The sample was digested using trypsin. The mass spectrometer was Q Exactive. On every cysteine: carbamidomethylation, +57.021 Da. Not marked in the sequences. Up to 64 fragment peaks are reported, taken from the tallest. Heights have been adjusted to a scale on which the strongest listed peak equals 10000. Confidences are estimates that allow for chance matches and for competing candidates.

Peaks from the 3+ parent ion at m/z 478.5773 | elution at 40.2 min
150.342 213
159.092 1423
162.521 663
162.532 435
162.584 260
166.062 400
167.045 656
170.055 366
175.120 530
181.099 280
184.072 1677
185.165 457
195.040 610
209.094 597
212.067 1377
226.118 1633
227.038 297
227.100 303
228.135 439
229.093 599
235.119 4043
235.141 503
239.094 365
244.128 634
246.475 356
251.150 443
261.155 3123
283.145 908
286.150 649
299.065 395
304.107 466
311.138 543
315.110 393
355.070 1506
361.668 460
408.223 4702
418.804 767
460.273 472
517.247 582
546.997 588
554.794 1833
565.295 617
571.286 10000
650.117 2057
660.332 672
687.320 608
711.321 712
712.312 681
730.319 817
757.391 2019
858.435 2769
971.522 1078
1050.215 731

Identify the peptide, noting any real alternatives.
NNPHITSVYFNK [secure]

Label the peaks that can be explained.
261.155,y2
408.223,y3
571.286,y4
286.150,y4++
757.391,y6
858.435,y7
971.522,y8
554.794,y9++
660.332,y11++
229.093,b2
244.128,y2-NH3
212.067,b2-NH3
235.119,internal PH
251.150,internal HI
283.145,internal YF-CO
311.138,internal YF